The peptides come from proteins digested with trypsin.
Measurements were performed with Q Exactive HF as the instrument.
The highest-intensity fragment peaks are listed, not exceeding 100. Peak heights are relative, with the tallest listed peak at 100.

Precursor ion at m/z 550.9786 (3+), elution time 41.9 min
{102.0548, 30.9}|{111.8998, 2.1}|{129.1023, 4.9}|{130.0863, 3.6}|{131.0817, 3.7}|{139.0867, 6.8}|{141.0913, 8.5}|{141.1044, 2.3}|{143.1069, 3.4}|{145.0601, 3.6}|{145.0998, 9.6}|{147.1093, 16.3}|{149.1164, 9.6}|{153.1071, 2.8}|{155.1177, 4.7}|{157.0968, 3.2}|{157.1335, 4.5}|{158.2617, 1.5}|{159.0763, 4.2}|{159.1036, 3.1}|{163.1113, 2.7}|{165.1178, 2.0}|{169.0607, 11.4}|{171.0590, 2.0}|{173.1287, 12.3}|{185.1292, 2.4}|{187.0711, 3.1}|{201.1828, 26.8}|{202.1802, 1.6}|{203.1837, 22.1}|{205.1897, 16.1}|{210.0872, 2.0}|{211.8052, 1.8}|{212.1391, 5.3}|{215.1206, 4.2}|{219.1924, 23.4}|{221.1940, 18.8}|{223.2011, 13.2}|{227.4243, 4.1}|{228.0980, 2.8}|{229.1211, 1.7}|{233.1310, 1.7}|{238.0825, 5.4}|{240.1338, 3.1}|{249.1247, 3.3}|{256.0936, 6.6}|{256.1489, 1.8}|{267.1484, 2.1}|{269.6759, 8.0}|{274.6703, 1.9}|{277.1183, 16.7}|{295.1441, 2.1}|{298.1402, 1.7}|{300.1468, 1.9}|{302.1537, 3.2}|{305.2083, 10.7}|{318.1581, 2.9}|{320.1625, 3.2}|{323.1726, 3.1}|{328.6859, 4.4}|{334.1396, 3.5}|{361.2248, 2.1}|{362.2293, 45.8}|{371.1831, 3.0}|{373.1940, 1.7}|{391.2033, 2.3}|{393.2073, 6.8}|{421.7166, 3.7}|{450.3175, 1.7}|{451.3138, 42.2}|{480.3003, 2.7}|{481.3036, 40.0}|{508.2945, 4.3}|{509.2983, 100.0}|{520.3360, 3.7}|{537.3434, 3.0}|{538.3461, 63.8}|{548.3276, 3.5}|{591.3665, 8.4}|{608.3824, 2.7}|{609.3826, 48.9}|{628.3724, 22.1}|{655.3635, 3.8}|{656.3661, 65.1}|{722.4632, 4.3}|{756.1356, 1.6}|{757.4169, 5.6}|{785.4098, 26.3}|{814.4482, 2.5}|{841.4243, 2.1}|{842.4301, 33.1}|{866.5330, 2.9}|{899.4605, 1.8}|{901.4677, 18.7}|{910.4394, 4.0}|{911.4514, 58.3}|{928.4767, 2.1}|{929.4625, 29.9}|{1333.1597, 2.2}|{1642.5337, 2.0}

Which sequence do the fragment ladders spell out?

The precursor at m/z 550.9786, charge 3+, has a neutral mass of 1649.914 Da.

In the y series, reading runs from the C-terminus and begins at water plus a proton (19.018):
y1 451.3138: +432.2960 = K(+304.21)
y2 538.3461: +87.0323 = S
y3 609.3826: +71.0365 = A
y4 722.4632: +113.0806 = L/I
Last y ion to whole peptide (MH+): 928.46 = unidentified residues

For the b series, read from the N-terminus and start from a proton (1.007):
b1 362.2293: +361.2220 = G with the terminal +304.21
b2 509.2983: +147.0690 = F
b3 656.3661: +147.0678 = F
b4 785.4098: +129.0437 = E
b5 842.4301: +57.0203 = G
b6 929.4625: +87.0324 = S

The spectrum matches [+304.2054]-GFFEGSIASK[+304.2054], whose calculated mass is 1649.924 Da. Telling L from I takes more than these masses.

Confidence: very strong
Annotated peaks:
m/z 451.3138: y1
m/z 538.3461: y2
m/z 269.6759: y2(2+)
m/z 609.3826: y3
m/z 722.4632: y4
m/z 362.2293: b1
m/z 509.2983: b2
m/z 656.3661: b3
m/z 785.4098: b4
m/z 842.4301: b5
m/z 929.4625: b6
m/z 520.3360: y2-18
m/z 591.3665: y3-18
m/z 911.4514: b6-18
m/z 481.3036: a2
m/z 628.3724: a3
m/z 757.4169: a4
m/z 901.4677: a6
m/z 131.0817: AS-28 internal
m/z 145.0601: GS internal
m/z 159.0763: AS internal
m/z 169.0607: EG-18 internal
m/z 187.0711: EG internal
m/z 267.1484: FF-28 internal
m/z 277.1183: FE internal
m/z 295.1441: FF internal
m/z 334.1396: FEG internal
m/z 102.0548: imm(E)
m/z 305.2083: cleaved tag